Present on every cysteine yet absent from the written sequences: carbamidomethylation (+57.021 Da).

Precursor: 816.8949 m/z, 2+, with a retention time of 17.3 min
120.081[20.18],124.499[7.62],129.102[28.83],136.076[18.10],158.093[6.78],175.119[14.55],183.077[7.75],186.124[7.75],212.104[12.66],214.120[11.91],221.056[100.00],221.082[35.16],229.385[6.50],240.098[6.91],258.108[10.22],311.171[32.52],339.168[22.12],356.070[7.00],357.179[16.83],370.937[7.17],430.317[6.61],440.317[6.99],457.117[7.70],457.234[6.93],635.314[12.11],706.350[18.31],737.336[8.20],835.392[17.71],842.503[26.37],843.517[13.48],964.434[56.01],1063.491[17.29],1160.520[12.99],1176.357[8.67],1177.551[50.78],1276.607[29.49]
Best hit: EAGVVNVEEASSSGAAR
Estimated confidence: firm, 99%
Other candidates: none found
Molecular formula: C65H109N21O28 | Mass error: +0.1 ppm | Intensity explained: 47% | From protein: protein disulfide-isomerase (BN1205_064730, B9PM19) | Location: 45-61 | Observed mass: 1631.775 Da | Order taken from the database: E1-G3, S11-A16
What each peak is:
158.09 y1-NH3
175.12 y1
183.08 b2-H2O
186.12 internal VN-CO
214.12 internal VN
240.10 b3-H2O
258.11 b3
339.17 b4-H2O
357.18 b4
635.31 y7
706.35 y8
835.39 y9
964.43 y10
1063.49 y11
1160.52 y12-NH3
1177.55 y12
1276.61 y13

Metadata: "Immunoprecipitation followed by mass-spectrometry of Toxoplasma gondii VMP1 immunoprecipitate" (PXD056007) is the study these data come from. organism=Toxoplasma gondii RH. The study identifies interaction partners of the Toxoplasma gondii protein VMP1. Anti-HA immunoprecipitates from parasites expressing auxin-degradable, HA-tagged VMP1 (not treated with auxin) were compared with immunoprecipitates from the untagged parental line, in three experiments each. Sample conditions: strain: RH TIR1; material: tachyzoites grown in human foreskin fibroblasts; genotype: VMP1 auxin-inducible degron, HA-tagged; treatment: no auxin (IAA); time: 48 h post-infection; extract: anti-HA immunoprecipitate. Proteolysis was carried out with trypsin. Spectra from Q Exactive HF, fragmentation method HCD.